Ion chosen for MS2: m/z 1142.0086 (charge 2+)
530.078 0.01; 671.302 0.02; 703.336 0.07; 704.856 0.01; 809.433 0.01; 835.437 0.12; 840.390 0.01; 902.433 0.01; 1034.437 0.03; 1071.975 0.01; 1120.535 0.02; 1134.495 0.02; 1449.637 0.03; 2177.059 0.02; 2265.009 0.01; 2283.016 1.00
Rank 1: KYTYN[Deamidated]YEAESSSGVPGTADSR [more likely than not]
Peak labels:
530.078 0.01 none; 671.302 0.02 b5; 703.336 0.07 y7; 704.856 0.01 none; 809.433 0.01 none; 835.437 0.12 none; 840.390 0.01 none; 902.433 0.01 none; 1034.437 0.03 b8; 1071.975 0.01 none; 1120.535 0.02 y12; 1134.495 0.02 none; 1449.637 0.03 y15; 2177.059 0.02 none; 2265.009 0.01 none; 2283.016 1.00 none

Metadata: Source organism: Homo sapiens. Digest: trypsin. Instrument = timsTOF Pro. Note that fragments of known charge are reported as if singly charged.